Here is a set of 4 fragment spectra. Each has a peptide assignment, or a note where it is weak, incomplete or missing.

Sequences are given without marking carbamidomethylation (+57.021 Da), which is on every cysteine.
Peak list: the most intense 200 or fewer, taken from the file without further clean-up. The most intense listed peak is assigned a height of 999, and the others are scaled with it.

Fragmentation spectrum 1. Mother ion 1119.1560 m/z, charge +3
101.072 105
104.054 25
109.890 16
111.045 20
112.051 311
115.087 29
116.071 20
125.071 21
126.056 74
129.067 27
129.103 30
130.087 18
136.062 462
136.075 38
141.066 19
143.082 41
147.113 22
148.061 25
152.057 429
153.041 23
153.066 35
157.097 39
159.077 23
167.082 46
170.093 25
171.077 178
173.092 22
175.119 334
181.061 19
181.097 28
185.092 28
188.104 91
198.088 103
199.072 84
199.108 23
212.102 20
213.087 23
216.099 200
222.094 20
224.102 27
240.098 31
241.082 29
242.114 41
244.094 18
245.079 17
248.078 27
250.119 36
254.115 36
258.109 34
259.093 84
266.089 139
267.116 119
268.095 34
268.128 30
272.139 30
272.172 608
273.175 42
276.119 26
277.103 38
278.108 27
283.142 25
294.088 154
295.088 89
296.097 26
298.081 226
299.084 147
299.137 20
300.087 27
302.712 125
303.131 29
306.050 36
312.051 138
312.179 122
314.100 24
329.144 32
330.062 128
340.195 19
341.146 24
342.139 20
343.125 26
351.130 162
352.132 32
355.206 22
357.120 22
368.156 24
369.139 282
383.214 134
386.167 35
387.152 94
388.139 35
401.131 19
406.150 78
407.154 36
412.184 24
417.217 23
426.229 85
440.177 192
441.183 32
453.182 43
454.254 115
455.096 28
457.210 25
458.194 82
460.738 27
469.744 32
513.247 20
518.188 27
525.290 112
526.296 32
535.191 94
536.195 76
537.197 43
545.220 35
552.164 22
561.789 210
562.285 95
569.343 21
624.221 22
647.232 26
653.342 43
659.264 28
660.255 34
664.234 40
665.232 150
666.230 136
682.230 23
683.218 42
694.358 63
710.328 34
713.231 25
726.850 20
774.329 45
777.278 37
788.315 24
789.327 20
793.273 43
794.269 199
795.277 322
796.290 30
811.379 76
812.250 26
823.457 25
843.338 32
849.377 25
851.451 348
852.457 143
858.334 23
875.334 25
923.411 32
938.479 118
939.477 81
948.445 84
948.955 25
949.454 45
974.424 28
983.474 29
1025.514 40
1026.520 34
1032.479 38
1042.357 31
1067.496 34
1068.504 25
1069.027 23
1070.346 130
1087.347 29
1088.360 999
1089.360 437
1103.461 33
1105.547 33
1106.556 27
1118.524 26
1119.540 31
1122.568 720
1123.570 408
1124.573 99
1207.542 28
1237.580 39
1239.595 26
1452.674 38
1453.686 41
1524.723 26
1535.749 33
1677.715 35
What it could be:
  QSSTASDESVEAVS[Phospho]PTSSAGGTDPSSPTQAAAHR with an M+2 precursor | moderate
  QSSTASDES[Phospho]VEAVSPTSSAGGTDPSSPTQAAAHR with an M+2 precursor | very weak
Too few site-determining ions to place the modification firmly.
Precursor neutral mass: 3354.446 Da (M+2 peak)
Identified fragments for the leading candidate: y1 at 175.119, y2 at 312.179, y3 at 383.214, y4 at 454.254, y5 at 525.290, y6 at 653.342, y8 at 851.451, y8++ at 426.229, y9 at 938.479, y9++ at 469.744, y10 at 1025.514, y11 at 1122.568, y11++ at 561.789, y12 at 1237.580, y15 at 1452.674, y15++ at 726.850, y20++ at 948.445, b2 at 216.099, b3 at 303.131, y8-H2O++ at 417.217, y9-H2O++ at 460.738, y11-NH3 at 1105.547, y22-H3PO4++ at 1032.479, b2-H2O at 198.088, b2-NH3 at 199.072, b4-H2O at 386.167, b4-NH3 at 387.152, b5-H2O at 457.210, b5-NH3 at 458.194, b6-NH3 at 545.220, b7-H2O at 659.264, b7-NH3 at 660.255, b8-H2O at 788.315, b9-H2O at 875.334, b11-H2O at 1103.461, a1 at 101.072, a2 at 188.104, internal-SST-H2O at 258.109, internal-SST at 276.119, y5 isotope at 526.296, y8 isotope at 852.457, y9 isotope at 939.477, y20++ isotope at 948.955, y20++ 2nd isotope at 949.454, y10 isotope at 1026.520, y11-NH3 isotope at 1106.556, y11 isotope at 1123.570, y11 2nd isotope at 1124.573, y15 isotope at 1453.686

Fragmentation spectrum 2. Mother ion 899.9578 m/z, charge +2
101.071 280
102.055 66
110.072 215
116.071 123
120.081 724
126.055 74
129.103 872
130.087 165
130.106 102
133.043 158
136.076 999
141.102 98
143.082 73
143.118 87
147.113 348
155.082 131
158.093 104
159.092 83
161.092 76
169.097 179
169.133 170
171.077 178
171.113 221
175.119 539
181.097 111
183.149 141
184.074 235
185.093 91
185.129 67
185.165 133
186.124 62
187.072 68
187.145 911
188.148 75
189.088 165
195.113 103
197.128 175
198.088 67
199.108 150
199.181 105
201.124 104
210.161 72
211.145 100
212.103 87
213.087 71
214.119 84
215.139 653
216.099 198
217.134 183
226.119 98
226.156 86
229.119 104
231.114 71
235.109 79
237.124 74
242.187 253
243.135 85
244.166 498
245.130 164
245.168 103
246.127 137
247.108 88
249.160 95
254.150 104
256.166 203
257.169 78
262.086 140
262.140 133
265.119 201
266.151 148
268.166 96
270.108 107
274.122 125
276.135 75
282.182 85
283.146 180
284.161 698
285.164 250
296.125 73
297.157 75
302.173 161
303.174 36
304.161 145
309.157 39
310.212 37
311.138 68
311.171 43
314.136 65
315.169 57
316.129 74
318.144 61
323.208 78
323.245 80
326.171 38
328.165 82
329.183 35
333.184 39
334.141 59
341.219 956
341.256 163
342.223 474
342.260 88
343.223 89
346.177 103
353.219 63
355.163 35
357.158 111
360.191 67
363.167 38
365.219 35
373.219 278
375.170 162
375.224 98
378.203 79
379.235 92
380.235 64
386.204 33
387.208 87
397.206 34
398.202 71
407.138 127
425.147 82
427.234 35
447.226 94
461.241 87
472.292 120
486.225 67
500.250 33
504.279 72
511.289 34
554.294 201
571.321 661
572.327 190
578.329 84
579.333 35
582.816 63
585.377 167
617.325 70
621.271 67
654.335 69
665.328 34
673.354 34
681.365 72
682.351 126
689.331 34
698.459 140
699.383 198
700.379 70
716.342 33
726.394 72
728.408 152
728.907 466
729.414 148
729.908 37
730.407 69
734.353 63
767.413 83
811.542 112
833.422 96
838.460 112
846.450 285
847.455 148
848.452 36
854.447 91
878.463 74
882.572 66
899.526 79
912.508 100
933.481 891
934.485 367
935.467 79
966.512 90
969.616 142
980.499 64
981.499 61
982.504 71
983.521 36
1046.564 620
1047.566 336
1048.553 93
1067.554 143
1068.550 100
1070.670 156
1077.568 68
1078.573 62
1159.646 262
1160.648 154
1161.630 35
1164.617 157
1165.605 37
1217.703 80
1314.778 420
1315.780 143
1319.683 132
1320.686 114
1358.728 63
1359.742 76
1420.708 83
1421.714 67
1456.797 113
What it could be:
  TLYTCLLSFQPAVER with an M+1 precursor | very strong
Mods: only the fixed ones
Molecular formula: C81H128N20O24S
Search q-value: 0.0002
Precursor neutral mass: 1797.901 Da (M+1 peak)
Identified fragments: y1 at 175.119, y2 at 304.161, y5 at 571.321, y6 at 699.383, y7 at 846.450, y8 at 933.481, y9 at 1046.564, y10 at 1159.646, y11 at 1319.683, b2 at 215.139, b3 at 378.203, y1-NH3 at 158.093, y3-NH3 at 386.204, y5-NH3 at 554.294, y6-H2O at 681.365, y6-NH3 at 682.351, b2-H2O at 197.128, b3-H2O at 360.191, b4-H2O at 461.241, b5-H2O at 621.271, b6-H2O at 734.353, a2 at 187.145, internal-PAV at 268.166, internal-QPA at 297.157, internal-TCL-H2O at 357.158, internal-SFQ at 363.167, internal-TCL at 375.170, internal-CLL at 387.208, internal-PAVE at 397.206, internal-YTC-H2O at 407.138, internal-YTC at 425.147, Imm-Q at 101.071, Imm-E at 102.055, Imm-F at 120.081, Imm-C(cam) at 133.043, Imm-Y at 136.076, a2 isotope at 188.148, y5 isotope at 572.327, y7 isotope at 847.455, y7 2nd isotope at 848.452, y8 isotope at 934.485, y9 isotope at 1047.566, y10 isotope at 1160.648, y11 isotope at 1320.686

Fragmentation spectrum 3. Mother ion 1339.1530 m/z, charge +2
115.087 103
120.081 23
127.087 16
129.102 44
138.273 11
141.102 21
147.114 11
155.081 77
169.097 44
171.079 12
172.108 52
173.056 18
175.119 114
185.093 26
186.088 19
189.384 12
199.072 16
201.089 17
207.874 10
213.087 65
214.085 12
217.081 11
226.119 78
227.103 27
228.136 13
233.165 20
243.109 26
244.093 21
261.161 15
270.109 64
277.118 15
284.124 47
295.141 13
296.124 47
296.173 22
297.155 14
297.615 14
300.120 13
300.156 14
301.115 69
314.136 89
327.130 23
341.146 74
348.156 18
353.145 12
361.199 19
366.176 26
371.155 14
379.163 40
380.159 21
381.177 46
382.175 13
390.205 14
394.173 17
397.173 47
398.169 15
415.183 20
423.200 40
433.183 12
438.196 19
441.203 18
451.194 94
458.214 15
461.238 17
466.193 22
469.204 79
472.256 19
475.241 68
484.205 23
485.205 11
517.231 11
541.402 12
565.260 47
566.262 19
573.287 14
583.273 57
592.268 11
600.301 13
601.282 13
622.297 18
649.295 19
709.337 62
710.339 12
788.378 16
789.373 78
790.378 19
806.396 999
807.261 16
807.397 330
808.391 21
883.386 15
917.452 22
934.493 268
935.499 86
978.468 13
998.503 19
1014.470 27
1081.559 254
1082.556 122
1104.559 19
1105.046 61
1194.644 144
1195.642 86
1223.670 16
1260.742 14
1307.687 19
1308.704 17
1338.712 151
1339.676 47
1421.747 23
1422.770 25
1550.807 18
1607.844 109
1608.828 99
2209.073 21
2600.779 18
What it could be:
  DGAGPAPDTTSVGENIIFKPSFNWR with an M+1 precursor | strong
Mods: none
Molecular formula: C120H178N32O38
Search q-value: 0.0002
Precursor neutral mass: 2676.291 Da (M+1 peak)
Identified fragments: y1 at 175.119, y2 at 361.199, y3 at 475.241, y5 at 709.337, y6 at 806.396, y7 at 934.493, y8 at 1081.559, y9 at 1194.644, y12 at 1550.807, y13 at 1607.844, y19++ at 1104.559, b2 at 173.056, b3 at 244.093, b4 at 301.115, b5 at 398.169, b6 at 469.204, b10 at 883.386, y3-NH3 at 458.214, y6-H2O at 788.378, y6-NH3 at 789.373, b5-H2O at 380.159, b6-H2O at 451.194, internal-GP-CO at 127.087, internal-PA-CO at 141.102, internal-GP at 155.081, internal-PA at 169.097, internal-PS at 185.093, internal-GAG at 186.088, internal-DT-H2O at 199.072, internal-PD at 213.087, internal-DT at 217.081, internal-AGP at 226.119, internal-NI at 228.136, internal-IF-CO at 233.165, internal-IF at 261.161, internal-APD at 284.124, internal-PDT-H2O at 296.124, internal-AGPA at 297.155, internal-PDT at 314.136, internal-PAPD at 381.177, internal-PDTT at 415.183, internal-PAPDTT at 583.273, internal-PDTTSV at 601.282, Imm-F at 120.081, y5 isotope at 710.339, y6-NH3 isotope at 790.378, y6 isotope at 807.397, y7 isotope at 935.499, y8 isotope at 1082.556, y9 isotope at 1195.642

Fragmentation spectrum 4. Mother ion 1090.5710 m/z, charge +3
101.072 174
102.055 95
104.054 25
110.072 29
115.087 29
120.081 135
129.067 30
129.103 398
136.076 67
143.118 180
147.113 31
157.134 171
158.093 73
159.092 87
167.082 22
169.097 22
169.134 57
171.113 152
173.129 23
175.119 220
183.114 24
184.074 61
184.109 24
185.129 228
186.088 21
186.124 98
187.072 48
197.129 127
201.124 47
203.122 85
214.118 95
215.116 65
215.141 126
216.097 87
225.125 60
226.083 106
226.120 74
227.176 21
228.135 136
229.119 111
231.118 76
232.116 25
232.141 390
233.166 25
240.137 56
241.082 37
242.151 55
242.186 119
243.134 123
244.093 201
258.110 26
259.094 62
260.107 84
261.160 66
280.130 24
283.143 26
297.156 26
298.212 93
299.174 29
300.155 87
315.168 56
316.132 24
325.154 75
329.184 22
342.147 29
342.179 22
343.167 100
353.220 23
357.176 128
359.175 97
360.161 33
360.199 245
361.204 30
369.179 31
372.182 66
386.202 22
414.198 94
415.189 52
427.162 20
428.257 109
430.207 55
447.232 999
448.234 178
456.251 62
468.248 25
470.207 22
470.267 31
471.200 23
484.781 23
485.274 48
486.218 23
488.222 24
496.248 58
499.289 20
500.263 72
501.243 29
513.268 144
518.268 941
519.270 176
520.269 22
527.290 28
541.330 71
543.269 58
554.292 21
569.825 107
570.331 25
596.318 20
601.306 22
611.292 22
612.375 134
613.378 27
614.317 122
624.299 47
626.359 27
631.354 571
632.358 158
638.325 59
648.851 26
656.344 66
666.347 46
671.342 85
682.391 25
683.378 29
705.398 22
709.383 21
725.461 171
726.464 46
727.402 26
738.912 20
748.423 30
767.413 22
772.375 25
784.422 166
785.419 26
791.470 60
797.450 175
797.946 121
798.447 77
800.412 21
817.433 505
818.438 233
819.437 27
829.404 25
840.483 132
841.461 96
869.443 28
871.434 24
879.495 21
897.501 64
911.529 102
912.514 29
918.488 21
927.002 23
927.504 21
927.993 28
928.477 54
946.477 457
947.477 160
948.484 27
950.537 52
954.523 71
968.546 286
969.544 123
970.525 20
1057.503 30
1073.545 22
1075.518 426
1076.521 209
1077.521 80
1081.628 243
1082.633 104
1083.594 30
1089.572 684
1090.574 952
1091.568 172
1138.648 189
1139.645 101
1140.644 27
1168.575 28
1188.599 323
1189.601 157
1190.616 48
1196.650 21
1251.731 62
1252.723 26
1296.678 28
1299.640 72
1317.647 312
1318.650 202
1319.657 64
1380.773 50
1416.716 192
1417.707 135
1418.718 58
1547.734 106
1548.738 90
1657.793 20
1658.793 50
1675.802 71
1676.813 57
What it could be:
  AIIKGEIDAGIGLENVQMVELEEWLASQGR with an M+1 precursor | very strong
Mods: none
Molecular formula: C143H234N38O47S
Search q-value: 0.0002
Precursor neutral mass: 3268.691 Da (M+1 peak)
Identified fragments: y1 at 175.119, y2 at 232.141, y3 at 360.199, y4 at 447.232, y5 at 518.268, y6 at 631.354, y7 at 817.433, y8 at 946.477, y9 at 1075.518, y10 at 1188.599, y11 at 1317.647, y12 at 1416.716, y14 at 1675.802, b2 at 185.129, b3 at 298.212, b6 at 612.375, b7 at 725.461, b8 at 840.483, b9 at 911.529, b10 at 968.546, b10++ at 484.781, b11 at 1081.628, b12 at 1138.648, b12++ at 569.825, b13 at 1251.731, b14 at 1380.773, b16++ at 797.450, b18++ at 927.002, y1-NH3 at 158.093, y2-NH3 at 215.116, y4-NH3 at 430.207, y5-H2O at 500.263, y5-NH3 at 501.243, y7-NH3 at 800.412, y9-H2O at 1057.503, y11-H2O at 1299.640, y14-H2O at 1657.793, y14-NH3 at 1658.793, y14-H2O++ at 829.404, b5-H2O++ at 233.166, b10-H2O at 950.537, b15-H2O++ at 738.912, b18-NH3++ at 918.488, a2 at 157.134, internal-AG at 129.067, internal-GI-CO at 143.118, internal-GI at 171.113, internal-QG at 186.088, internal-KG at 186.124, internal-GE at 187.072, internal-ID-CO at 201.124, internal-MV-CO at 203.122, internal-NV at 214.118, internal-EI-CO at 215.141, internal-SQ at 216.097, internal-EI-H2O at 225.125, internal-EN-H2O at 226.083, internal-II at 227.176, internal-VQ at 228.135, internal-ID at 229.119, internal-MV at 231.118, internal-EE-H2O at 241.082, internal-AGI at 242.151, internal-IK at 242.186, internal-EI at 243.134, internal-EN at 244.093, internal-EE at 259.094, internal-QM at 260.107, internal-KGE-H2O at 297.156, internal-AGIG at 299.174, internal-GEI at 300.155, internal-KGE at 315.168, internal-EW at 316.132, internal-MVE-H2O at 342.147, internal-NVQ at 342.179, internal-LEN at 357.176, internal-VQM at 359.175, internal-MVE at 360.161, internal-GLEN at 414.198, internal-QMVE at 488.222, Imm-Q at 101.072, Imm-E at 102.055, Imm-M at 104.054, Imm-W at 159.092, y3 isotope at 361.204, y4 isotope at 448.234, y5 isotope at 519.270, y5 2nd isotope at 520.269, b12++ isotope at 570.331, b6 isotope at 613.378, y6 isotope at 632.358, b7 isotope at 726.464, b16++ isotope at 797.946, b16++ 2nd isotope at 798.447, y7 isotope at 818.438, y7 2nd isotope at 819.437, b18++ isotope at 927.504, y8 isotope at 947.477, y8 2nd isotope at 948.484, b10 isotope at 969.544, y9 isotope at 1076.521, y9 2nd isotope at 1077.521, b11 isotope at 1082.633, b12 isotope at 1139.645, b12 2nd isotope at 1140.644, y10 isotope at 1189.601, y11 isotope at 1318.650, y11 2nd isotope at 1319.657, y12 isotope at 1417.707, y12 2nd isotope at 1418.718, y14 isotope at 1676.813

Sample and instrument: organism=Neurospora crassa. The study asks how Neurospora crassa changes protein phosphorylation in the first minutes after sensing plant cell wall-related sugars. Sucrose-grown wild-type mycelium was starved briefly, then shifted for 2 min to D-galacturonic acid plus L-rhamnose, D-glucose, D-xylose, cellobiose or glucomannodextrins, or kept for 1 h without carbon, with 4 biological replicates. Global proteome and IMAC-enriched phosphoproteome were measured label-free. The proteins were cleaved with trypsin. Instrument = Q Exactive.